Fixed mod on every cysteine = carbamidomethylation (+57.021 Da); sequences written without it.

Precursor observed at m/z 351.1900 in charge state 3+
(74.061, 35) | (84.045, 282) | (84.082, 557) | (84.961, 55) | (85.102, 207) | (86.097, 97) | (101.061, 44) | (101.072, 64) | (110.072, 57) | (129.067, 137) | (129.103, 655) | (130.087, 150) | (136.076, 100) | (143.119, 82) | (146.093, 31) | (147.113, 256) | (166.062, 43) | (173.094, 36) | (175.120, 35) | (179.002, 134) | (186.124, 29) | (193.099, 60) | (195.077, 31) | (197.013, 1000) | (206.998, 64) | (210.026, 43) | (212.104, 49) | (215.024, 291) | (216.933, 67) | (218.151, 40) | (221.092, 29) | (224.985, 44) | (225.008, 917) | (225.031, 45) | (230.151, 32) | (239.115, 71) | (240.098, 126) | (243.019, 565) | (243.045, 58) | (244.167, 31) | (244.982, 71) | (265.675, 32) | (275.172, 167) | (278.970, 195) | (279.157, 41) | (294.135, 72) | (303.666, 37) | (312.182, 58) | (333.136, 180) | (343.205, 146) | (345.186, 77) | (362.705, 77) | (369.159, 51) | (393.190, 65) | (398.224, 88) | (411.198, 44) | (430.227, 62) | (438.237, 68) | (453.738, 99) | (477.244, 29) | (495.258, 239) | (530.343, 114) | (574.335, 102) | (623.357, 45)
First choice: QQATKGYGAK (very high)
Modifications: none
Elemental formula: C45H74N14O15
Monoisotopic mass: 1050.5458 Da
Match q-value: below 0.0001
Precursor neutral mass: 1050.548 Da
Order not shown by the fragments: none
Fragment assignments:
mz,ion
74.061,y1^2+
84.045,imm Q-NH3
84.082,imm K-NH3
101.072,a1
129.103,y1-H2O
130.087,y1-NH3
136.076,imm Y
147.113,y1
218.151,y2
239.115,b2-H2O
240.098,b2-NH3
275.172,y3
279.157,b5^2+
303.666,y6-NH3^2+
312.182,y6^2+
345.186,precursor-H2O^3+
362.705,y7^2+
398.224,y8^2+
411.198,b4-H2O
438.237,y4
453.738,y9-NH3^2+
495.258,y5
623.357,y6

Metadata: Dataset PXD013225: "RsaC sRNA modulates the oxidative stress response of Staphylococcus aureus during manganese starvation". Origin (species): Staphylococcus aureus. Sample conditions: material: cytoplasmic proteins; method: label-free nanoLC-MS/MS. Proteolytic enzyme: trypsin.